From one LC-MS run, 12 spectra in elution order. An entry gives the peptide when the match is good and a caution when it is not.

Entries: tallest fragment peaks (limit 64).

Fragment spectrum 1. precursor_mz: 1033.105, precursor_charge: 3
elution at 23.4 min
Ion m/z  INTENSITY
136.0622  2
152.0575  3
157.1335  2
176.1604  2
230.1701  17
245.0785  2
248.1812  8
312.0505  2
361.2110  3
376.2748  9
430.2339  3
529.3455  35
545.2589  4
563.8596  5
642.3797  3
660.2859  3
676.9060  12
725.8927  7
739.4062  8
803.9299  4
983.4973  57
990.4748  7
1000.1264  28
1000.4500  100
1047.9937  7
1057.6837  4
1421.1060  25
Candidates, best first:
1. (+229.16)-MS(+79.97)DDEDDDEEEYGK(+229.16)EEHEK(+229.16) as its M+1 isotope: 0.99
Share of listed intensity explained: 27%
Organism: Homo sapiens
Measured neutral mass: 3096.293 Da (M+1 peak)
Residues the ladder does not order: S2-D6, D8-E10, Y12-E16, H17-E18
Matched peaks: 230.1701 = tag ion | 361.2110 = b_1 | 376.2748 = y_1 | 430.2339 = b_2-H3PO4 | 545.2589 = b_3-H3PO4 | 642.3797 = y_3 | 660.2859 = b_4-H3PO4 | 739.4062 = y_8^2 | 803.9299 = y_9^2 | 990.4748 = y_12^2 | 1000.1264 = precursor-H3PO4^3 | 1047.9937 = y_13^2

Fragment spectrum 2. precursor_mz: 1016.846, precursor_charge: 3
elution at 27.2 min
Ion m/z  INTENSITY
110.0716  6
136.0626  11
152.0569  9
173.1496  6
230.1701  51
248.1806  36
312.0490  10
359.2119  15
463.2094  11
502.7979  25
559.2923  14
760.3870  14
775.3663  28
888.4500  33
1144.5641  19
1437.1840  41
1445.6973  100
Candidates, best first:
1. (+229.16)-EAEESLQQQQQEQEEALK(+229.16)QC(+57.02)R as its M+1 isotope: 0.85
Share of listed intensity explained: 59%
Organism: Homo sapiens
Measured neutral mass: 3047.516 Da (M+1 peak)
Residues the ladder does not order: A2-E3, E4-S5, E12-E15, A16-K18, Q19-C20
Matched peaks: 230.1701 = tag ion | 359.2119 = b_1 | 463.2094 = y_3 | 502.7979 = y_6^2 | 559.2923 = b_3 | 760.3870 = y_10^2 | 775.3663 = b_5 | 888.4500 = b_6 | 1144.5641 = b_8 | 1437.1840 = b_20^2

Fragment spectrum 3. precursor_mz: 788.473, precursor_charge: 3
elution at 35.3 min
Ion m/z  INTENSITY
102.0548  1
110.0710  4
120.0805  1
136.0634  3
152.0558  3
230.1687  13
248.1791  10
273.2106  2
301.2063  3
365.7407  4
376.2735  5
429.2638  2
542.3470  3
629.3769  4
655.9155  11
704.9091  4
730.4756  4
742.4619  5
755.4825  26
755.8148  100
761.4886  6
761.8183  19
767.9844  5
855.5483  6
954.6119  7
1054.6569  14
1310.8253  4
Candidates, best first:
1. (+229.16)-AAGISLIVPGK(+229.16)S(+79.97)PTRK(+229.16) as its M+1 isotope: 0.99
Share of listed intensity explained: 77%
Organism: Homo sapiens
Measured neutral mass: 2362.397 Da (M+1 peak)
Residues the ladder does not order: A2-G3, P9-S12, P13-R15
Matched peaks: 230.1687 = tag ion | 273.2106 = a_1 | 301.2063 = b_1 | 365.7407 = y_4^2 | 376.2735 = y_1 | 429.2638 = b_3 | 542.3470 = b_4 | 629.3769 = b_5 | 655.9155 = y_8-H3PO4^2 | 704.9091 = y_8^2 | 730.4756 = y_4 | 742.4619 = b_6 | 755.4825 = precursor-H3PO4^3 | 755.8148 = precursor-H3PO4^3 iso1 | 767.9844 = b_12-H3PO4^2 | 855.5483 = b_7 | 954.6119 = b_8 | 1310.8253 = y_8-H3PO4

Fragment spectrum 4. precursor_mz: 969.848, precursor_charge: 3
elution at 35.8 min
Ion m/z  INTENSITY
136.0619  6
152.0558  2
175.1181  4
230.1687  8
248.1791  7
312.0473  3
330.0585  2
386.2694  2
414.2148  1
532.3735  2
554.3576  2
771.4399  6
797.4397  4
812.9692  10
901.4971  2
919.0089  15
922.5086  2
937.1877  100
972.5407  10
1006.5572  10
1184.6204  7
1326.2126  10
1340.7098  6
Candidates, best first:
1. (+229.16)-RVS(+79.97)QDLEVEK(+229.16)PDASPTSLQLR as its M+1 isotope: 0.90
Share of listed intensity explained: 36%
Organism: Homo sapiens
Measured neutral mass: 2906.522 Da (M+1 peak)
Residues the ladder does not order: V2-D5, L6-E9, P11-D12, S14-L20
Matched peaks: 175.1181 = y_1 | 230.1687 = tag ion | 386.2694 = b_1 | 554.3576 = b_3-H3PO4 | 771.4399 = y_12^2 | 797.4397 = b_5-H3PO4 | 812.9692 = b_10-H3PO4^2 | 901.4971 = y_8 | 919.0089 = b_12-H3PO4^2 | 972.5407 = y_9 | 1006.5572 = y_16^2 | 1184.6204 = y_11

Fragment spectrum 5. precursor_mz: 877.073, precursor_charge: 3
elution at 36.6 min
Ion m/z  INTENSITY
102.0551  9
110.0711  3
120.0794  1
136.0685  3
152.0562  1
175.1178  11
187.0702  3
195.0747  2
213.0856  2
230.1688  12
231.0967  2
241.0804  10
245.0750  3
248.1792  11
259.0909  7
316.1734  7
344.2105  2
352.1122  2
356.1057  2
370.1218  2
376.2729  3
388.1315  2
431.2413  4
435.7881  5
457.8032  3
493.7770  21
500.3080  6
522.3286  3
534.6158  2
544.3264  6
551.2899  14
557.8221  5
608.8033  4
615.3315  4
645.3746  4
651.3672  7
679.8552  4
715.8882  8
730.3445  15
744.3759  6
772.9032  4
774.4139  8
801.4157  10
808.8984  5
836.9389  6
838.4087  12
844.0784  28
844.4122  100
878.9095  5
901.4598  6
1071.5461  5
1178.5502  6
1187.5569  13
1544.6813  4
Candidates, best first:
1. (+229.16)-NSITEIS(+79.97)DNEDDLLEYHRR as its M+1 isotope: 0.99
Share of listed intensity explained: 62%
Organism: Homo sapiens
Measured neutral mass: 2628.197 Da (M+1 peak)
Residues the ladder does not order: I6-D8, N9-E10, L13-E15, Y16-R18
Matched peaks: 102.0551 = Imm-E | 110.0711 = Imm-H | 175.1178 = y_1 | 230.1688 = tag ion | 316.1734 = y_4^2 | 344.2105 = b_1 | 431.2413 = b_2 | 493.7770 = y_7^2 | 544.3264 = b_3 | 551.2899 = y_8^2 | 608.8033 = y_9^2 | 645.3746 = b_4 | 730.3445 = y_11^2 | 774.4139 = b_5 | 844.0784 = precursor-H3PO4^3 | 844.4122 = precursor-H3PO4^3 iso1 | 878.9095 = y_14-H3PO4^2 | 1071.5461 = b_8-H3PO4 | 1178.5502 = b_18-H3PO4^2 | 1544.6813 = b_12-H3PO4

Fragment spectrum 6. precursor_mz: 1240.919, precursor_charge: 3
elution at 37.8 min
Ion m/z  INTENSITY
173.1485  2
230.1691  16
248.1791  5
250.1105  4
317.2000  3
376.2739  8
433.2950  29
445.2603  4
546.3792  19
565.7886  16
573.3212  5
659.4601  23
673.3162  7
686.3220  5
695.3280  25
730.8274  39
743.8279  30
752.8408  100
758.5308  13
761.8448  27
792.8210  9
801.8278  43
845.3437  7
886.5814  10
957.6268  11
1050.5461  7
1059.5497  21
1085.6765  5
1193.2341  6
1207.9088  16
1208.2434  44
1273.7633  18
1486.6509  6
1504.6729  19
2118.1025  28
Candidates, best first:
1. (+229.16)-SQQSSGRTS(+79.97)GSDDPGIC(+57.02)SNTDSTQAQVLLGK(+229.16) as its M+1 isotope: 0.30
2. (+229.16)-SQQS(+79.97)SGRTSGSDDPGIC(+57.02)SNTDSTQAQVLLGK(+229.16) as its M+1 isotope: 0.30
3. (+229.16)-SQQSS(+79.97)GRTSGSDDPGIC(+57.02)SNTDSTQAQVLLGK(+229.16) as its M+1 isotope: 0.25
4. (+229.16)-SQQSSGRT(+79.97)SGSDDPGIC(+57.02)SNTDSTQAQVLLGK(+229.16) as its M+1 isotope: 0.10
Same sequence; the site is what is uncertain.
Organism: Homo sapiens
Measured neutral mass: 3719.735 Da (M+1 peak)
Matched peaks (first sequence): 230.1691 = tag ion | 317.2000 = b_1 | 376.2739 = y_1 | 433.2950 = y_2 | 445.2603 = b_2 | 546.3792 = y_3 | 565.7886 = b_9-H3PO4^2 | 573.3212 = b_3 | 659.4601 = y_4 | 695.3280 = b_12-H3PO4^2 | 752.8408 = b_13-H3PO4^2 | 758.5308 = y_5 | 792.8210 = b_13-H2O^2 | 801.8278 = b_13^2 | 886.5814 = y_6 | 957.6268 = y_7 | 1050.5461 = y_18-H2O^2 | 1059.5497 = y_18^2 | 1085.6765 = y_8 | 1273.7633 = y_10 | 1504.6729 = b_13-H3PO4 | 2118.1025 = y_18

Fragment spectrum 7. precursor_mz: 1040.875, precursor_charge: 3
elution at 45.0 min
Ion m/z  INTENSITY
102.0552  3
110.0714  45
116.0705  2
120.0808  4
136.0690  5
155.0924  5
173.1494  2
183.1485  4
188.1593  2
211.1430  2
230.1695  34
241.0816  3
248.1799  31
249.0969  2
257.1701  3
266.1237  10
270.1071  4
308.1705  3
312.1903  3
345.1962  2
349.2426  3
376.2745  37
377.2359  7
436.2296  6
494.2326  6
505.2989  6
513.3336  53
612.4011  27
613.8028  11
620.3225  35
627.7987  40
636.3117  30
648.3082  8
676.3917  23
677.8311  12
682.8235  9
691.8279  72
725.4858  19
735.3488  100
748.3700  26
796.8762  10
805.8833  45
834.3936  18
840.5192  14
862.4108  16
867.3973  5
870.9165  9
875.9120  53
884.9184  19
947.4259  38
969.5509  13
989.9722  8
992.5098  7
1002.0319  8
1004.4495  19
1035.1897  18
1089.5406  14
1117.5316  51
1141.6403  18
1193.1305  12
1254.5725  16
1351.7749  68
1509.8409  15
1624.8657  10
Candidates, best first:
1. (+229.16)-FQDDPDGLHQLDGTPLTAEDIVHK(+229.16) as its M+1 isotope: 0.99
Share of listed intensity explained: 84%
Organism: Homo sapiens
Measured neutral mass: 3119.603 Da (M+1 peak)
Residues the ladder does not order: P5-D6, P15-L16, T17-A18
Matched peaks: 102.0552 = Imm-E | 110.0714 = Imm-H | 120.0808 = Imm-F | 183.1485 = internal-PL-CO | 211.1430 = internal-PL | 230.1695 = tag ion | 257.1701 = y_2^2 | 266.1237 = internal-HQ | 270.1071 = internal-PDG | 308.1705 = internal-GLH | 312.1903 = internal-TPL | 349.2426 = a_1 | 376.2745 = y_1 | 377.2359 = b_1 | 436.2296 = internal-GLHQ | 494.2326 = internal-HQLD | 505.2989 = b_2 | 513.3336 = y_2 | 612.4011 = y_3 | 620.3225 = b_3 | 627.7987 = b_9^2 | 648.3082 = internal-PDGLHQ | 676.3917 = y_10^2 | 682.8235 = b_10-H2O^2 | 691.8279 = b_10^2 | 725.4858 = y_4 | 735.3488 = b_4 | 748.3700 = b_11^2 | 796.8762 = b_12-H2O^2 | 805.8833 = b_12^2 | 834.3936 = b_13^2 | 840.5192 = y_5 | 875.9120 = b_14-H2O^2 | 884.9184 = b_14^2 | 947.4259 = b_6 | 969.5509 = y_6 | 1002.0319 = y_16^2 | 1004.4495 = b_7 | 1089.5406 = a_8 | 1117.5316 = b_8 | 1141.6403 = y_8 | 1193.1305 = y_20^2 | 1351.7749 = y_10 | 1509.8409 = y_12 | 1624.8657 = y_13

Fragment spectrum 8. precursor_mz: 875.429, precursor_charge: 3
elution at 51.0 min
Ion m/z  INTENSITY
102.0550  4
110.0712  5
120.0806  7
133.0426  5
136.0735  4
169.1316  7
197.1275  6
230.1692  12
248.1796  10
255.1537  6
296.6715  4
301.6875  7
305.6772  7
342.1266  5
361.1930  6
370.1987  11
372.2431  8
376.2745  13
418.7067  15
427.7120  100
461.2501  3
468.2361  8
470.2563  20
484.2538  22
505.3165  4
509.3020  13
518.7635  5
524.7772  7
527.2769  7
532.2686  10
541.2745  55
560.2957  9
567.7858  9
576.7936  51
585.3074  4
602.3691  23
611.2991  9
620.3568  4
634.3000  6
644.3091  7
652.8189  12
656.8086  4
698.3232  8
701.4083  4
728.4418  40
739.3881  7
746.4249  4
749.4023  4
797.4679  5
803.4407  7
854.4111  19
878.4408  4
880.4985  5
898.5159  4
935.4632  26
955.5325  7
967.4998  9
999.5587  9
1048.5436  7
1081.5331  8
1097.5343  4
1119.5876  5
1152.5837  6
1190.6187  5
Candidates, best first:
1. (+229.16)-AAHTEDINAC(+57.02)TLTTS(+79.97)PRLPVF as its M+1 isotope: 0.95
Share of listed intensity explained: 66%
Organism: Homo sapiens
Measured neutral mass: 2623.265 Da (M+1 peak)
Residues the ladder does not order: A1-A2, T11-L12, T13-S15, P16-F21
Matched peaks: 102.0550 = Imm-E | 110.0712 = Imm-H | 120.0806 = Imm-F | 133.0426 = Imm-C(cam) | 169.1316 = internal-PV-CO | 197.1275 = internal-PV | 230.1692 = tag ion | 255.1537 = b_3^2 | 296.6715 = b_4-H2O^2 | 305.6772 = b_4^2 | 361.1930 = b_5-H2O^2 | 370.1987 = b_5^2 | 372.2431 = b_2 | 418.7067 = b_6-H2O^2 | 427.7120 = b_6^2 | 484.2538 = b_7^2 | 509.3020 = b_3 | 532.2686 = b_8-H2O^2 | 541.2745 = b_8^2 | 567.7858 = b_9-H2O^2 | 576.7936 = b_9^2 | 656.8086 = b_10^2 | 698.3232 = b_11-H2O^2 | 728.4418 = y_6 | 739.3881 = b_5 | 797.4679 = y_7-H3PO4 | 854.4111 = b_6 | 898.5159 = y_8-H3PO4 | 967.4998 = b_7 | 999.5587 = y_9-H3PO4 | 1081.5331 = b_8 | 1097.5343 = y_9 | 1152.5837 = b_9

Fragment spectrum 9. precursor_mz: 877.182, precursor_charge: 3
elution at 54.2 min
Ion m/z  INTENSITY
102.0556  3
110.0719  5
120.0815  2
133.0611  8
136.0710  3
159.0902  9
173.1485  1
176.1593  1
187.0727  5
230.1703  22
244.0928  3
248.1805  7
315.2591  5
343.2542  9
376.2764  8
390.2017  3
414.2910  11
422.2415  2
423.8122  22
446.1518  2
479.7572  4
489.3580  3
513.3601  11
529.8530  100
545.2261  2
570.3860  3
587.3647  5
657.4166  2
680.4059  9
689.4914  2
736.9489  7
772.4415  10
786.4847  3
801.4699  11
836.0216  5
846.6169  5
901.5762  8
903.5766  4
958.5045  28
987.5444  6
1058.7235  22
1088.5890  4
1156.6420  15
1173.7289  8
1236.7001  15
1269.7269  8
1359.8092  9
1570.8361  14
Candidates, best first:
1. (+229.16)-IAVGSDADVVIWDPDK(+229.16)LK(+229.16) as its M+1 isotope: 0.99
Share of listed intensity explained: 74%
Organism: Homo sapiens
Measured neutral mass: 2628.524 Da (M+1 peak)
Residues the ladder does not order: A7-D8, P14-D15
Matched peaks: 159.0902 = Imm-W | 187.0727 = internal-DA | 230.1703 = tag ion | 315.2591 = a_1 | 343.2542 = b_1 | 376.2764 = y_1 | 414.2910 = b_2 | 423.8122 = y_3^2 | 489.3580 = y_2 | 513.3601 = b_3 | 529.8530 = y_5^2 | 570.3860 = b_4 | 587.3647 = y_6^2 | 657.4166 = b_5 | 680.4059 = y_7^2 | 736.9489 = y_8^2 | 772.4415 = b_6 | 786.4847 = y_9^2 | 836.0216 = y_10^2 | 846.6169 = y_3 | 958.5045 = b_8 | 1156.6420 = b_10 | 1173.7289 = y_6 | 1269.7269 = b_11 | 1359.8092 = y_7 | 1570.8361 = b_13

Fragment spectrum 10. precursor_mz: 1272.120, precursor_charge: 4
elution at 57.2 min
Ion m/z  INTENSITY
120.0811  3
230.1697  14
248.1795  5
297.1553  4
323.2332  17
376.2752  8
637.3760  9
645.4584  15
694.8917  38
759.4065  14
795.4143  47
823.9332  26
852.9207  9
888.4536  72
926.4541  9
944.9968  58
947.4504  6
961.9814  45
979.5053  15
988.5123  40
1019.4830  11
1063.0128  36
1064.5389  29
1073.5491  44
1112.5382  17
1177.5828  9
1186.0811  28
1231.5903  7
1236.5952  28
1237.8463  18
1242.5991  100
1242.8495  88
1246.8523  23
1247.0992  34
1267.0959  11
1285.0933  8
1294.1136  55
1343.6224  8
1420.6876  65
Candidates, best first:
1. (+229.16)-SQLK(+229.16)TQEDEEEISTS(+79.97)PGVSEFVSDAFDAC(+57.02)NLNQEDLRK(+229.16) as its M+2 isotope: 0.80
2. (+229.16)-SQLK(+229.16)TQEDEEEIS(+79.97)TSPGVSEFVSDAFDAC(+57.02)NLNQEDLRK(+229.16) as its M+2 isotope: 0.15
Same sequence; the site is what is uncertain.
Organism: Homo sapiens
Measured neutral mass: 5084.451 Da (M+2 peak)
Matched peaks (first sequence): 120.0811 = Imm-F | 230.1697 = tag ion | 323.2332 = y_3^2 | 376.2752 = y_1 | 637.3760 = b_7^2 | 645.4584 = y_3 | 694.8917 = b_8^2 | 759.4065 = b_9^2 | 795.4143 = y_11^2 | 823.9332 = b_10^2 | 852.9207 = y_12^2 | 888.4536 = b_11^2 | 926.4541 = y_13^2 | 944.9968 = b_12^2 | 947.4504 = y_23^3 | 961.9814 = y_14^2 | 979.5053 = b_13-H2O^2 | 988.5123 = b_13^2 | 1019.4830 = y_15^2 | 1063.0128 = y_16^2 | 1073.5491 = b_15-H3PO4^2 | 1112.5382 = y_17^2 | 1186.0811 = y_18^2 | 1267.0959 = precursor-H2O^4 | 1285.0933 = y_20-H2O^2 | 1294.1136 = y_20^2 | 1420.6876 = y_23^2

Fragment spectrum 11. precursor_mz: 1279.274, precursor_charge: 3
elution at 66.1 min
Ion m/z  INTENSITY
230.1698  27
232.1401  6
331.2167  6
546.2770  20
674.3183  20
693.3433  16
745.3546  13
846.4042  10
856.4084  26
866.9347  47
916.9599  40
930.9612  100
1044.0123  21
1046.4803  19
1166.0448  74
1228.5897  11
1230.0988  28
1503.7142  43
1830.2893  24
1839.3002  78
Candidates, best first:
1. (+229.16)-EGEEATAEAEEK(+229.16)QPEEDFQC(+57.02)IVYFWQGR as its M+2 isotope: 0.99
Share of listed intensity explained: 77%
Organism: Homo sapiens
Measured neutral mass: 3834.800 Da (M+2 peak)
Residues the ladder does not order: E1-E4, A7-E8, A9-E11, P14-E15, E16-D17, F18-Q19, C20-V22, W25-Q26, G27-R28
Matched peaks: 230.1698 = tag ion | 232.1401 = y_2 | 331.2167 = a_1 | 546.2770 = y_4 | 674.3183 = b_4 | 693.3433 = y_5 | 745.3546 = b_5 | 846.4042 = b_6 | 856.4084 = y_6 | 866.9347 = b_12^2 | 930.9612 = b_13^2 | 1044.0123 = b_15^2 | 1046.4803 = b_8 | 1166.0448 = b_17^2 | 1228.5897 = y_9 | 1230.0988 = y_17^2 | 1503.7142 = y_11

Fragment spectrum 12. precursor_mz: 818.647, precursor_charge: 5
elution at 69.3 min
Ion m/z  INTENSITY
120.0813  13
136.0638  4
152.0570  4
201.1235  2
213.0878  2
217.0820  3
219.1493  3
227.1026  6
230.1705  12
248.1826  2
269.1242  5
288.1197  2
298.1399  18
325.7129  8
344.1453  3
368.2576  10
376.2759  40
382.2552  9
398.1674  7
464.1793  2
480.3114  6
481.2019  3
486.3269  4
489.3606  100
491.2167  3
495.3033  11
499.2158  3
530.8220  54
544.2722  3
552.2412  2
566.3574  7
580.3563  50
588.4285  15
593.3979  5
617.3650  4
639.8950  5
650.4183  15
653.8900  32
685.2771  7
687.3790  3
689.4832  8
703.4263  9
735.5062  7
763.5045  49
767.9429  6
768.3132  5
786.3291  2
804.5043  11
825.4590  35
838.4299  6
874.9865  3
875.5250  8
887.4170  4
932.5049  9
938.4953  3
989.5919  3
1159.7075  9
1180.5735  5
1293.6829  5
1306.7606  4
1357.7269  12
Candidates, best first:
1. (+229.16)-LHLGIPEAVFVEDVDSFMK(+229.16)QPGNETADTVLK(+229.16) as its M+2 isotope: 0.95
Share of listed intensity explained: 86%
Organism: Homo sapiens
Measured neutral mass: 4088.199 Da (M+2 peak)
Residues the ladder does not order: L1-H2, P6-E7, S16-Q20, P21-A26
Matched peaks: 120.0813 = Imm-F | 201.1235 = internal-TV | 217.0820 = internal-DT | 227.1026 = internal-PE | 230.1705 = tag ion | 269.1242 = internal-PGN | 288.1197 = internal-TAD | 298.1399 = internal-PEA | 325.7129 = b_4^2 | 344.1453 = internal-VED | 376.2759 = y_1 | 382.2552 = b_5^2 | 398.1674 = internal-PGNE | 480.3114 = b_2 | 486.3269 = internal-K(+229.16)Q | 489.3606 = y_2 | 491.2167 = internal-FVED | 495.3033 = b_7^2 | 499.2158 = internal-PGNET | 530.8220 = b_8^2 | 580.3563 = b_9^2 | 588.4285 = y_3 | 593.3979 = b_3 | 617.3650 = internal-MK(+229.16)Q | 650.4183 = b_4 | 653.8900 = b_10^2 | 687.3790 = y_11^2 | 689.4832 = y_4 | 703.4263 = b_11^2 | 735.5062 = a_5 | 763.5045 = b_5 | 767.9429 = b_12^2 | 804.5043 = y_5 | 825.4590 = b_13^2 | 874.9865 = b_14^2 | 932.5049 = b_15^2 | 989.5919 = b_7 | 1159.7075 = b_9 | 1306.7606 = b_10 | 1357.7269 = b_20^2

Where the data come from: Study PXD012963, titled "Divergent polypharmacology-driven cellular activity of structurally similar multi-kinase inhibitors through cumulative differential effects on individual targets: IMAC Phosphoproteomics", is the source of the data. Biological source: Homo sapiens. Sample conditions: strain: NCI-H1155; material: cells; health: lung cancer cell line; dose: 1 µM; time: 3 h; extract: IMAC phosphopeptide enrichment; tmt channels: DMSO vehicle, foretinib, cabozantinib (duplicates each). Protease: trypsin. MS used: Q Exactive.